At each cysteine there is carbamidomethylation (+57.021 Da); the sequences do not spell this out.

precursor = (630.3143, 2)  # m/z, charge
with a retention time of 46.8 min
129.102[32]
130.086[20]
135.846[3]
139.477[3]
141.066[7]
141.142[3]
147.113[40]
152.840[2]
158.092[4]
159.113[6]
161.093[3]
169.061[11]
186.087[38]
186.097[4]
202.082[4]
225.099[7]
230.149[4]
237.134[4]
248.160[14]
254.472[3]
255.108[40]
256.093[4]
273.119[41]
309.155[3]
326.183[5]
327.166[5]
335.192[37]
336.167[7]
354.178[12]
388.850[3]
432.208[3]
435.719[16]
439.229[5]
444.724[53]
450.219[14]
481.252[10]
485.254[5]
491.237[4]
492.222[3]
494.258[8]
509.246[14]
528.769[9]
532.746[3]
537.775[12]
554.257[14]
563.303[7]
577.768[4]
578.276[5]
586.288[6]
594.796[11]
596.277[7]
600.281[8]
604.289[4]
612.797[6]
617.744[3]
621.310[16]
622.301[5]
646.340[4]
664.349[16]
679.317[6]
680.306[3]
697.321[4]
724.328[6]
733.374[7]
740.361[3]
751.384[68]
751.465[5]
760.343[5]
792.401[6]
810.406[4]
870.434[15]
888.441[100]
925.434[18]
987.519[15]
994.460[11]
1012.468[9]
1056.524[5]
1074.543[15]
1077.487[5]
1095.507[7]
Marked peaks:
mz,ion
147.113,y1 +K
248.160,y2 +T
335.192,y3 +S
450.219,y4 +D
563.303,y5 +L
664.349,y6 +T
751.384,y7 +S
888.441,y8 +H
444.724,y8^2
494.258,y9^2 +V
1074.543,y10 +S
537.775,y10^2
594.796,y11^2 +N
186.087,b2 +AN
273.119,b3 +S
509.246,b5 +VH
596.277,b6 +S
697.321,b7 +T
810.406,b8 +L
925.434,b9 +D
1012.468,b10 +S
129.102,y1-18
130.086,y1-17
230.149,y2-18
432.208,y4-18
646.340,y6-18
733.374,y7-18
870.434,y8-18
435.719,y8-18^2
485.254,y9-18^2
1056.524,y10-18
528.769,y10-18^2
586.288,y11-17^2
169.061,b2-17
255.108,b3-18
256.093,b3-17
354.178,b4-18
491.237,b5-18
492.222,b5-17
679.317,b7-18
792.401,b8-18
994.460,b10-18
1095.507,b11-18
158.092,a2
481.252,a5
621.310,prec-18^2
202.082,int(NS)
225.099,int(HS)
237.134,int(VH)
439.229,int(HSTL)
Hits:
1) ANSVHSTLDSTK, high, 99%
Mods: none
Formula: C51H86N16O21
Mass error: -1.0 ppm
Matched intensity: 84%
Organism: Trichoplusia ni
Peptide ends: one end was not made by the enzyme
Order not shown by the fragments: none

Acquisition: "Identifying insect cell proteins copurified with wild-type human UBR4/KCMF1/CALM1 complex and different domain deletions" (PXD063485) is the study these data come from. Material from Trichoplusia ni was analysed. Sample conditions: strain: High Five cells; material: purified recombinant human UBR4/KCMF1/CALM1 complex with copurified insect proteins; extract: HisTrap affinity and size-exclusion purification. The protein sample was treated with trypsin for digestion. Instrument and fragmentation method: Orbitrap Exploris 480, HCD.